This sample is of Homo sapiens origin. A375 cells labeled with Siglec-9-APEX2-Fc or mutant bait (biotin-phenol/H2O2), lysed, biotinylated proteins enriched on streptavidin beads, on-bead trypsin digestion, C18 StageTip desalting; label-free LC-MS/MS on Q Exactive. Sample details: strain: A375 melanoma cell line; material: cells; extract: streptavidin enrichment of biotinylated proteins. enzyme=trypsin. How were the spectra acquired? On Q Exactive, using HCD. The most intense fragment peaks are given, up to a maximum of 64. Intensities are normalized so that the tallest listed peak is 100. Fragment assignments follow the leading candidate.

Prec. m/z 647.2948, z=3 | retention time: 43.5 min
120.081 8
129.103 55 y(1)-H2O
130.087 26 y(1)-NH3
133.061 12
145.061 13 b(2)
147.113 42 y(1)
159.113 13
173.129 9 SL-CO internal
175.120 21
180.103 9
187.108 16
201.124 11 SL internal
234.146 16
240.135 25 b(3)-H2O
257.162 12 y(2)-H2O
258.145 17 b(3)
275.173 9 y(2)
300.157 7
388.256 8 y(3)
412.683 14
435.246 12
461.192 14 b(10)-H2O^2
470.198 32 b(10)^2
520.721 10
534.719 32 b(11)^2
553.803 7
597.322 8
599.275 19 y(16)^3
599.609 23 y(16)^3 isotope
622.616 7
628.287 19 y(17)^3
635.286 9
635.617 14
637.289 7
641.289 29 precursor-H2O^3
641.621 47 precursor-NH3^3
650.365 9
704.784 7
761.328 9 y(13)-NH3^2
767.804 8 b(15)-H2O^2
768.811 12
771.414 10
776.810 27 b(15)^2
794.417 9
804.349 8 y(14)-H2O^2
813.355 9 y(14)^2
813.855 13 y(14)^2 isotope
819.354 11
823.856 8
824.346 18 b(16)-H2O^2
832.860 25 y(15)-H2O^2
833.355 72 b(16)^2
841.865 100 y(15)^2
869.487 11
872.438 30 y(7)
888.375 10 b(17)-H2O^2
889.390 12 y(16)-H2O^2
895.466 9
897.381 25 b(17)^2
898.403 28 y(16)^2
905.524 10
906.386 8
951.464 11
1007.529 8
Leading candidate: GSLGSQGAKDEPEEELQK + a potassium ion in place of a proton (+37.956 Da) (site open) (low, 40%)
Measured neutral mass: 1938.863 Da